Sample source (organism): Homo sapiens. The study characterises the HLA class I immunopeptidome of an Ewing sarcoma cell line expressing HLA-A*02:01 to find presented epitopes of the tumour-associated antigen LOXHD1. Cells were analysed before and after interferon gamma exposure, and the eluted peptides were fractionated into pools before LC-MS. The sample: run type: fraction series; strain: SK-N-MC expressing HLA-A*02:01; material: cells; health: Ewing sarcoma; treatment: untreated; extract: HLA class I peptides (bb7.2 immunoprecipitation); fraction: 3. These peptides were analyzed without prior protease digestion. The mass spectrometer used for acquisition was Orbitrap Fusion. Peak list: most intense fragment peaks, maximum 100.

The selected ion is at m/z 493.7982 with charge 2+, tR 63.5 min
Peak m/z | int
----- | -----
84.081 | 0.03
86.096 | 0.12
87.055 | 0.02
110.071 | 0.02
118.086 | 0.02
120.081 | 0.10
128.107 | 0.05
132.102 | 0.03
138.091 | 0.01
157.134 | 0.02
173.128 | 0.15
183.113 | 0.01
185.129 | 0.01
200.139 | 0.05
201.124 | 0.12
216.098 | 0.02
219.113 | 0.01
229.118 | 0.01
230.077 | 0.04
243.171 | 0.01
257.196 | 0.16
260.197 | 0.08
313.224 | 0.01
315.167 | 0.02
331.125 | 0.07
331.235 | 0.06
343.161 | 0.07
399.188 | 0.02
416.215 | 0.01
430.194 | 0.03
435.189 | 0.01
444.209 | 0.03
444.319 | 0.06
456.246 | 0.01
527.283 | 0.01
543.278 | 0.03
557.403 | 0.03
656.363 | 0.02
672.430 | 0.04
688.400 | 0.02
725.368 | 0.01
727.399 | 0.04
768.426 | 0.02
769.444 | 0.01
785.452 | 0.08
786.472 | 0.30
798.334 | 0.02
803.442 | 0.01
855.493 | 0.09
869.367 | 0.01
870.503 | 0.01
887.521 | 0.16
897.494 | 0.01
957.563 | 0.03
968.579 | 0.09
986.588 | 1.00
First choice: VTNDIIAKL
Certainty: firm
Theoretical neutral mass: 985.5808 Da
Precursor mass error: +1.1 ppm
Share of listed intensity explained: 79%
Backbone bonds with an ion: 8 of 8
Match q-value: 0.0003
Protein match: Centromere-associated protein E (CENPE, Q02224)
Taxon: Homo sapiens
Observed mass: 985.582 Da
Interpreted peaks: K-17 immonium 84.081, L/I immonium 86.096, N immonium 87.055, y1 132.102, IA-28 internal 157.134, a2 173.128, b2-18 183.113, IA internal 185.129, AK internal 200.139, b2 201.124, TN internal 216.098, DI internal 229.118, ND internal 230.077, y2-17 243.171, y2 260.197, y3-18 313.224, b3 315.167, TND internal 331.125, y3 331.235, NDI internal 343.161, b4 430.194, TNDI internal 444.209, y4 444.319, NDII internal 456.246, b5 543.278, y5 557.403, b6 656.363, y6 672.430, b7 727.399, y7-17 769.444, y7 786.472, b8 855.493, y8-17 870.503, y8 887.521, precursor 986.588